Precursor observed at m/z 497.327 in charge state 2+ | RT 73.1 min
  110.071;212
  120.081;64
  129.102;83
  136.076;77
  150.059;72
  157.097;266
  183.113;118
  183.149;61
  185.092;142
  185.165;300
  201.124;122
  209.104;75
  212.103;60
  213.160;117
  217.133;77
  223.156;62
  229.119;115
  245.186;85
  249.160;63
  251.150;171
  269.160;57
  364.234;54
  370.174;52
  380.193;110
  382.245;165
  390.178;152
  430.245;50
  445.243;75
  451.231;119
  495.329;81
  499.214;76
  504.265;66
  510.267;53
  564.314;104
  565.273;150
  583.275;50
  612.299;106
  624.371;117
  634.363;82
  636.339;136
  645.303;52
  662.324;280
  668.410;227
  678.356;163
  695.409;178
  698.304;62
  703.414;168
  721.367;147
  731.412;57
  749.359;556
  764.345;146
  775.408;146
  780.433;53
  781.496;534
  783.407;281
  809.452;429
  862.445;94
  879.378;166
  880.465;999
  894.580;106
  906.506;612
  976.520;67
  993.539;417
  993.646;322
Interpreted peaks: 269.160: y2 +HL, 668.410: y6, 781.496: y7 +L, 894.580: y8 +L, 213.160: b2 +VL, 251.150: y2-H2O, 382.245: y7-H2O++, 185.165: a2, 993.646: p, 110.071: Imm-H
Match: VLLGIKTHL
ID confidence: fairly confident, 95%
Calculated monoisotopic mass: 992.6383 Da | Share of listed intensity explained: 21%
Probable co-eluting peptide: SPNAEIHIL (2+), giving 185.092: b2, 245.186: y2, 370.174: b4, 495.329: y4, 499.214: b5, 612.299: b6, 624.371: y5, 695.409: y6, 749.359: b7, 809.452: y7, 862.445: b8, 906.506: y8

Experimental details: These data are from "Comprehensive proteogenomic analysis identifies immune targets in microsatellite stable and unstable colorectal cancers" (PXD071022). The specimen is from Homo sapiens. The spectra come from peptides that were not subjected to protease digestion. Data were collected on Orbitrap Ascend.